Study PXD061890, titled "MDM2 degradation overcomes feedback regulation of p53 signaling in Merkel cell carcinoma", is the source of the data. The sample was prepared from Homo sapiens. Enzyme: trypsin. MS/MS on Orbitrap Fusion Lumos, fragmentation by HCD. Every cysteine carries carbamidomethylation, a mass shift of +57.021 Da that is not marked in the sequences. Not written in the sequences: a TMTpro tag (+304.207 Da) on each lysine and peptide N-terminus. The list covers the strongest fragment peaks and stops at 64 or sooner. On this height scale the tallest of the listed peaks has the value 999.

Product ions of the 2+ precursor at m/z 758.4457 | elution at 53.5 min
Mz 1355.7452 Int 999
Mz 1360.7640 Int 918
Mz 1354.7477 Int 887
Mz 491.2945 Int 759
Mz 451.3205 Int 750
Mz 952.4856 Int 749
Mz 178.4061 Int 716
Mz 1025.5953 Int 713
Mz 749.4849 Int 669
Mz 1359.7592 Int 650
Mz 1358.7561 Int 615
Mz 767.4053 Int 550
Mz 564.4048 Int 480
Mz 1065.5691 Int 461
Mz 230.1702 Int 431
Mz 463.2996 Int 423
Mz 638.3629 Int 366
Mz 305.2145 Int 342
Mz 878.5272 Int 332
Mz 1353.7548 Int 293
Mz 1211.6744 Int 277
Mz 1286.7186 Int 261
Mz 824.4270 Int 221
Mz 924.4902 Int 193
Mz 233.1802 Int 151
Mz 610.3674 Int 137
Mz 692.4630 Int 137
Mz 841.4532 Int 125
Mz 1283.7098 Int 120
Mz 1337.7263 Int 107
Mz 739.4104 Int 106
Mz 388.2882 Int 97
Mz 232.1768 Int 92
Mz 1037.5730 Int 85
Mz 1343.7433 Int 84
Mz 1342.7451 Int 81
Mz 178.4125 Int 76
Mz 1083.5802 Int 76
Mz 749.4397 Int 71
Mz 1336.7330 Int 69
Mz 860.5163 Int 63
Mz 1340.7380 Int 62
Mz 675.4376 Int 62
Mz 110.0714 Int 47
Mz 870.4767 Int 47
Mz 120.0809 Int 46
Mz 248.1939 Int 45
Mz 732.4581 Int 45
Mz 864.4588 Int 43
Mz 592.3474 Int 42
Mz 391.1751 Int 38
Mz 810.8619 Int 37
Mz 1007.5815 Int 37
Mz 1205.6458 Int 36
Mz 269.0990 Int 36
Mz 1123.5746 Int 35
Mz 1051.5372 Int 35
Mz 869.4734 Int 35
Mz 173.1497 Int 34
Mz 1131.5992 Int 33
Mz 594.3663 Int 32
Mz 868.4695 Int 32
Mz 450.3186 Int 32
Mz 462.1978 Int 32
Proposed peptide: WFEGQLK
Confidence: confident, 99%
Mods: only the fixed ones
Monoisotopic mass: 1514.8742 Da
Matched intensity: 50%
Backbone bonds with an ion: 6 of 6
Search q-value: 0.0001
Residues the ladder does not order: none
Annotated peaks: [(451.3205, "y1 +K"), (564.4048, "y2 +L"), (692.4630, "y3 +Q"), (749.4849, "y4 +G"), (878.5272, "y5 +E"), (1025.5953, "y6 +F"), (491.2945, "b1 +W"), (638.3629, "b2 +F"), (767.4053, "b3 +E"), (824.4270, "b4 +G"), (952.4856, "b5 +Q"), (1065.5691, "b6 +L"), (675.4376, "y3-NH3"), (732.4581, "y4-NH3"), (860.5163, "y5-H2O"), (1007.5815, "y6-H2O"), (463.2996, "a1"), (610.3674, "a2"), (739.4104, "a3"), (924.4902, "a5"), (1037.5730, "a6"), (749.4397, "precursor-H2O++"), (462.1978, "int FEGQ"), (120.0809, "imm(F)"), (305.2145, "cleaved tag")]